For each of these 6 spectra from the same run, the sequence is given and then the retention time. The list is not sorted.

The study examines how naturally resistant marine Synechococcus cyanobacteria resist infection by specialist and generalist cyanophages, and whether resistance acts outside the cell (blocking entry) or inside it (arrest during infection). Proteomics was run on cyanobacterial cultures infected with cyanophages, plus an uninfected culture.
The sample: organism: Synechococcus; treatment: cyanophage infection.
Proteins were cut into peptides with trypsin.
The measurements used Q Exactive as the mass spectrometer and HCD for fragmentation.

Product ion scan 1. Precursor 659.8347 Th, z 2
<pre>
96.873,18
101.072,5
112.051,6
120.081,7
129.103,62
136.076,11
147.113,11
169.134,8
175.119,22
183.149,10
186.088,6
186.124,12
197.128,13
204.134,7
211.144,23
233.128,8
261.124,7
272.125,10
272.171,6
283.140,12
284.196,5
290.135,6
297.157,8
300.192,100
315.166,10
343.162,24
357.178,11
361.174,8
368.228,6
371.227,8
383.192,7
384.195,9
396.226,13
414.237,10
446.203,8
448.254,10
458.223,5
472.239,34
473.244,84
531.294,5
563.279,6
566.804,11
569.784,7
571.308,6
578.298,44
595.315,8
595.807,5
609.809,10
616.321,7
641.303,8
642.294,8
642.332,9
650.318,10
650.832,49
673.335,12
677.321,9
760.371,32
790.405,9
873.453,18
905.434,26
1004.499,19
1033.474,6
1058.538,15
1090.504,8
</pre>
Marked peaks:
| m/z | ion |
|---|---|
| 650.832 | precursor-H2O++ |
| 905.434 | y8 |
| 343.162 | int DLN |
| 175.119 | y1 |
| 1004.499 | y9 |
| 396.226 | b4-H2O |
| 566.804 | y10++ |
| 414.237 | b4 |
| 315.166 | b3 |
| 448.254 | y4 |
| 677.321 | y6 |
| 790.405 | y7 |
| 595.315 | y11++ |
| 297.157 | b3-H2O |
| 563.279 | y5 |
Best candidate: EGKVDLNN[+0.9840]SSVR (0.95)
Retention time: 64.8 min

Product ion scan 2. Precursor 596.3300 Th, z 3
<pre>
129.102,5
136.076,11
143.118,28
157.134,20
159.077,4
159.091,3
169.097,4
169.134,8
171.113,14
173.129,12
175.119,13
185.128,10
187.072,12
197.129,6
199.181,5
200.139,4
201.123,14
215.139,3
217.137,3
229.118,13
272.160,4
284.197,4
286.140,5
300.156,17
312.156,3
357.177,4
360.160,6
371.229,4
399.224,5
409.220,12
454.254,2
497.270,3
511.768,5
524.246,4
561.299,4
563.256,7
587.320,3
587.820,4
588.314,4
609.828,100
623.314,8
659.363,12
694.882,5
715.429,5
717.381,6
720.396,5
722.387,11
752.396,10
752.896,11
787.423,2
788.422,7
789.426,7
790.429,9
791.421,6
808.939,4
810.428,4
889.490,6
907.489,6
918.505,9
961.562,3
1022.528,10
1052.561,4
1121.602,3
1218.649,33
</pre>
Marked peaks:
| m/z | ion |
|---|---|
| 609.828 | y10++ |
| 1218.649 | y10 |
| 143.118 | a2 |
| 300.156 | int IDA |
| 201.123 | int ID-CO |
| 171.113 | b2 |
| 229.118 | int ID |
| 175.119 | y1 |
| 659.363 | y11++ |
| 187.072 | int DA |
| 409.220 | y3 |
| 752.896 | y13++ M+1 |
| 722.387 | y6 |
| 752.396 | y13++ |
| 1022.528 | y8 |
| 623.314 | y5 |
| 169.134 | int VP-CO |
| 197.129 | int VP |
| 889.490 | y7-H2O |
| 907.489 | y7 |
| 511.768 | y8++ |
| 286.140 | int DAV |
| 399.224 | b4 |
| 694.882 | y12++ |
| 808.939 | y14++ |
| 159.077 | int DA-CO |
| 561.299 | y9++ |
| 371.229 | a4 |
| 524.246 | y4 |
| 284.197 | b3 |
| 1121.602 | y9 |
| 312.156 | y5++ |
| 497.270 | int PVDK[+57.0215] |
| 454.254 | y7++ |
Best candidate: GLIDAVPVDK[+57.0215]VVDFSR (0.90)
Retention time: 179.8 min

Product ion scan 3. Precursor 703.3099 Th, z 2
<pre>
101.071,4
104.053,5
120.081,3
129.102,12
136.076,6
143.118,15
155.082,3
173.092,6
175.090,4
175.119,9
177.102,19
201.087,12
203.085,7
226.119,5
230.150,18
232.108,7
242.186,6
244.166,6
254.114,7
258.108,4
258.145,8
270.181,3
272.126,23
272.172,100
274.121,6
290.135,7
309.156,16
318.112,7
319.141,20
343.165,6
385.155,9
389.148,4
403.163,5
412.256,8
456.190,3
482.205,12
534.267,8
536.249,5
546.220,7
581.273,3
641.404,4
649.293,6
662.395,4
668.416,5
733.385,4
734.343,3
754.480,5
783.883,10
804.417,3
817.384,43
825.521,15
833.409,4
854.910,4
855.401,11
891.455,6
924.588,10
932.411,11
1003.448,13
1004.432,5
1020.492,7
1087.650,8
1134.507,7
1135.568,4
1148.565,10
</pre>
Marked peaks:
| m/z | ion |
|---|---|
| 272.172 | y2 |
| 817.384 | y7 |
| 272.126 | b3 |
| 1003.448 | y9 |
| 201.087 | b2 |
| 932.411 | y8 |
| 175.119 | y1 |
| 385.155 | b4-H2O |
| 534.267 | y4 |
| 546.220 | int PAN[+0.9840]FD |
| 203.085 | int AM |
| 318.112 | int MAD |
| 254.114 | b3-H2O |
| 274.121 | int AAM |
| 173.092 | a2 |
| 649.293 | y5 |
| 403.163 | b4 |
| 104.053 | imm(M) |
| 389.148 | int AMAD |
| 175.090 | int AM-CO |
| 456.190 | b5-H2O |
| 120.081 | imm(F) |
Best candidate: EAAMADPAN[+0.9840]FDPR (0.99)
Retention time: 116.0 min

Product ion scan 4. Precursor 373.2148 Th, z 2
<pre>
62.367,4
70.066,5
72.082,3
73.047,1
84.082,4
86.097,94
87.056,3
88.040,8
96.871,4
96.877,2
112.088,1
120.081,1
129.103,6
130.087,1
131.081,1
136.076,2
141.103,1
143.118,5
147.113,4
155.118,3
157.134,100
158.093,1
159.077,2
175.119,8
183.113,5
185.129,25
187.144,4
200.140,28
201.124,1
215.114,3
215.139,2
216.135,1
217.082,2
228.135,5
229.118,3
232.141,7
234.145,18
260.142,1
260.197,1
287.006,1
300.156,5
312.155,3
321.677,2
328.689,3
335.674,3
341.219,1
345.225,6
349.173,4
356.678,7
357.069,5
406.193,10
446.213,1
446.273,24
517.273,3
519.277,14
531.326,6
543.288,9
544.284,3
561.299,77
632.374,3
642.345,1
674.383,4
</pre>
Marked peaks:
| m/z | ion |
|---|---|
| 157.134 | a2 |
| 86.097 | imm(L/I) |
| 561.299 | y5 |
| 185.129 | b2 |
| 446.273 | y4 |
| 543.288 | y5-H2O |
| 175.119 | y1 |
| 88.040 | imm(D) |
| 232.141 | y2 |
| 345.225 | y3 |
| 300.156 | b3 |
| 187.144 | int TI-CO |
| 674.383 | y6 |
| 328.689 | y6-H2O++ |
| 229.118 | int LD |
| 215.114 | y2-NH3 |
| 215.139 | int TI |
| 217.082 | int DT |
| 201.124 | int LD-CO |
| 158.093 | y1-NH3 |
| 112.088 | imm(R-NH3) |
Best candidate: ALDTIGR (0.99)
Retention time: 68.4 min

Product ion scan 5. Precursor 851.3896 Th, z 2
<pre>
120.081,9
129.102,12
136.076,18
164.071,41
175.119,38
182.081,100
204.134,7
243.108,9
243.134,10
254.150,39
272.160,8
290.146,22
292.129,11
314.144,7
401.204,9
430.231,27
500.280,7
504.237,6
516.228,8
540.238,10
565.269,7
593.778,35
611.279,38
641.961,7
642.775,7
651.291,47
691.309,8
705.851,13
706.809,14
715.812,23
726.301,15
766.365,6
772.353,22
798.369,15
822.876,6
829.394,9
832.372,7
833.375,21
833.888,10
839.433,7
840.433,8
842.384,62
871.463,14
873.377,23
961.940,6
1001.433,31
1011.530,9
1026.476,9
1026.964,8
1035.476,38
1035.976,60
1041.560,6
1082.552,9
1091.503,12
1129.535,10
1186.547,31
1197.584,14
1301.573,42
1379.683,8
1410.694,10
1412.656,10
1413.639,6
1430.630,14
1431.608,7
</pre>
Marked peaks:
| m/z | ion |
|---|---|
| 842.384 | precursor-H2O++ |
| 651.291 | y11++ |
| 1301.573 | y11 |
| 254.150 | b3-H2O |
| 175.119 | y1 |
| 611.279 | y5 |
| 593.778 | y10++ |
| 1001.433 | y8 |
| 1186.547 | y10 |
| 715.812 | y12++ |
| 873.377 | y7 |
| 772.353 | y13++ |
| 290.146 | y2 |
| 136.076 | imm(Y) |
| 726.301 | y6 |
| 706.809 | b13++ |
| 1430.630 | y12 |
| 1091.503 | b10 |
| 1129.535 | y9 |
| 540.238 | y4 |
| 243.134 | int LE |
| 829.394 | b8 |
| 120.081 | imm(F) |
| 401.204 | b4 |
| 516.228 | b5 |
| 272.160 | b3 |
| 642.775 | y11-NH3++ |
| 565.269 | y9++ |
| 822.876 | y14++ |
Best candidate: GTLEN[+0.9840]GKQFDASYDR (0.99)
Retention time: 99.0 min

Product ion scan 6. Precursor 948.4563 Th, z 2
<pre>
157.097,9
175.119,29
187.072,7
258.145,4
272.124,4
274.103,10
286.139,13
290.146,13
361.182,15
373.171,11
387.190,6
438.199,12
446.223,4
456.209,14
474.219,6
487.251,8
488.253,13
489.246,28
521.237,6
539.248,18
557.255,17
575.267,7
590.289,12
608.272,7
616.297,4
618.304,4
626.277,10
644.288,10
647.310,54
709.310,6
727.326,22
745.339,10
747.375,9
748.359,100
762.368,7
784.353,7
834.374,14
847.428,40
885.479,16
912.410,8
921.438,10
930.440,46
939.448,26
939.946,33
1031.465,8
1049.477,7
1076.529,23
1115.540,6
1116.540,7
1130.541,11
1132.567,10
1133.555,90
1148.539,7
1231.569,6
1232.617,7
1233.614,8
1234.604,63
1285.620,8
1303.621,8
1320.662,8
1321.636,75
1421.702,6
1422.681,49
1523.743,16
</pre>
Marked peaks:
| m/z | ion |
|---|---|
| 748.359 | y7 |
| 1133.555 | y11 |
| 1321.636 | y13 |
| 1234.604 | y12 |
| 647.310 | y6 |
| 1422.681 | y14 |
| 847.428 | y8 |
| 939.946 | precursor-NH3++ |
| 175.119 | y1 |
| 489.246 | y4 |
| 939.448 | precursor-H2O++ |
| 1076.529 | y10 |
| 557.255 | b6-H2O |
| 361.182 | y3 |
| 456.209 | b5-H2O |
| 286.139 | b3 |
| 290.146 | y2 |
| 590.289 | y5 |
| 373.171 | b4 |
| 1130.541 | b12-H2O |
| 745.339 | b8-H2O |
| 274.103 | int GES |
| 644.288 | b7-H2O |
| 157.097 | b2 |
| 1031.465 | b11-H2O |
| 1303.621 | y13-H2O |
| 187.072 | int GE |
| 1049.477 | b11 |
| 575.267 | b6 |
| 1148.539 | b12 |
| 762.368 | y15++ |
| 1116.540 | y11-H2O M+1 |
| 1115.540 | y11-H2O |
| 1231.569 | b13-H2O |
| 474.219 | b5 |
| 258.145 | a3 |
| 446.223 | a5 |
Best candidate: VGESTTSTGQTVTGTQAN[+0.9840]R (0.99)
Retention time: 63.7 min